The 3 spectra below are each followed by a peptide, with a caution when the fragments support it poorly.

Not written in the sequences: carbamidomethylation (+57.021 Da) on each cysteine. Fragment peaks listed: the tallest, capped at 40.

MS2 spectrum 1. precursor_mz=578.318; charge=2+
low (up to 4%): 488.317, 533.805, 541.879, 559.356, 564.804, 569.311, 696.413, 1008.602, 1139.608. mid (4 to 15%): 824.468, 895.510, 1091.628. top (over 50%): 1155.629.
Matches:
- M[Oxidation]LAQHAVK[hydroxyisobutyryl]R	about even
Peak assignments:
y3: 488.317
y4: 559.356
y5: 696.413
y6: 824.468
y7: 895.510
y8: 1008.602
precursor-H2O 2+: 569.311
precursor: 1155.629

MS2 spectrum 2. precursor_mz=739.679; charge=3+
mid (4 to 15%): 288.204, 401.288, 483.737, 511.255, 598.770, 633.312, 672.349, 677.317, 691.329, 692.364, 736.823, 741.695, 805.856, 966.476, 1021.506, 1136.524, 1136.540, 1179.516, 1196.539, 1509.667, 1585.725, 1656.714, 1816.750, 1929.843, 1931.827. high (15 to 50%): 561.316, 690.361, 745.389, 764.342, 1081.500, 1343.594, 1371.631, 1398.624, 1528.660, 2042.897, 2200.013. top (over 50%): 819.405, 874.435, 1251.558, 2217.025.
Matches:
- KECK[hydroxyisobutyryl]IEFDDFEECLLR	more likely than not
- K[hydroxyisobutyryl]ECKIEFDDFEECLLR	less likely
Positional isomers that this scan does not fully resolve.
Peak assignments (top candidate):
y2: 288.204
y3: 401.288
y4: 561.316
y5: 690.361
y6: 819.405
y7: 966.476
y7 2+: 483.737
y8: 1081.500
y9: 1196.539
y9 2+: 598.770
y10: 1343.594
y11 2+: 736.823
y12: 1585.725
b5: 745.389
b6: 874.435
b7: 1021.506
b7 2+: 511.255
b8: 1136.524
b9: 1251.558
b10: 1398.624
b11 2+: 764.342
b12: 1656.714
b13: 1816.750
b14: 1929.843
b15: 2042.897
y5-H2O: 672.349
y9-NH3: 1179.516
b11-H2O: 1509.667
precursor: 2217.025

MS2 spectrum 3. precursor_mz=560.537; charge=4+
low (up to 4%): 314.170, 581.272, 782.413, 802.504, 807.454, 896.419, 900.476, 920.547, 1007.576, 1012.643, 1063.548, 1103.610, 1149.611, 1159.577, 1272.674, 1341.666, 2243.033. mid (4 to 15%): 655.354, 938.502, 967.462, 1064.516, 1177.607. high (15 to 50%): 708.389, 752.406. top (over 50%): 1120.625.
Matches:
- NK[hydroxyisobutyryl]DHPAFAPLYFPTELHR	about even
Peak assignments:
y5: 655.354
y6: 752.406
y10: 1272.674
b4: 581.272
b7: 896.419
b8: 967.462
b9: 1064.516
b10: 1177.607
a10: 1149.611

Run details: Origin (species): Mus musculus. Enzyme used for proteolysis: trypsin. Note that the instrument was timsTOF Pro. Processing: isotope clusters collapsed and converted to charge 1; other peaks left as measured.